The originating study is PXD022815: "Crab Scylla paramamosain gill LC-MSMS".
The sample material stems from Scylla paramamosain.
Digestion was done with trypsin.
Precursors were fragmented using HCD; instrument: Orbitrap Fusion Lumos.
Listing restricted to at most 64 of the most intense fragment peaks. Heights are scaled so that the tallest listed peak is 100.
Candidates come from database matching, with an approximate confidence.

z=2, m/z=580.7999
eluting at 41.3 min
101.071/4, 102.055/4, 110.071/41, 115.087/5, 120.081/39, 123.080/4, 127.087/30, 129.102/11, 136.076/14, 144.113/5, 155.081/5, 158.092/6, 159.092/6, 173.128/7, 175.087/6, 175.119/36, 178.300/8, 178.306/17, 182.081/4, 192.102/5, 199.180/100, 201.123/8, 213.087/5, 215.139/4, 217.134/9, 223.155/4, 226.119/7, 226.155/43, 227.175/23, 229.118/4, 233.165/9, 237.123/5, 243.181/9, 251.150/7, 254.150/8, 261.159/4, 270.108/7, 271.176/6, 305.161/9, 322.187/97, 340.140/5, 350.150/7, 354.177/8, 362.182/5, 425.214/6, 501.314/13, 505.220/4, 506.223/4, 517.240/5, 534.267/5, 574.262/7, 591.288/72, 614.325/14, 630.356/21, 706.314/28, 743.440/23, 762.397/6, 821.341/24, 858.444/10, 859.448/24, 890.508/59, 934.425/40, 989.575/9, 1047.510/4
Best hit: LILDN[Deamidated]GPDFR
Confidence in the match: almost certain, 99%
Formula: C52H81N13O17
Precursor mass error: -1.8 ppm
Share of listed intensity explained: 54%
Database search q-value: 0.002
Precursor neutral mass: 1159.585 Da
Order taken from the database: P7-D8
Ion assignments: 199.180 -> a2 | 322.187 -> y2 | 591.288 -> y5 | 934.425 -> y8 | 120.081 -> immonium F | 175.119 -> y1 | 127.087 -> internal-GP-CO | 706.314 -> y6 | 821.341 -> y7 | 227.175 -> b2 | 305.161 -> y2-NH3 | 201.123 -> internal-LD-CO | 270.108 -> internal-N[Deamidated]GP | 574.262 -> y5-NH3 | 158.092 -> y1-NH3 | 155.081 -> internal-GP | 534.267 -> y4 | 517.240 -> y4-NH3 | 213.087 -> internal-PD | 1047.510 -> y9 | 229.118 -> internal-LD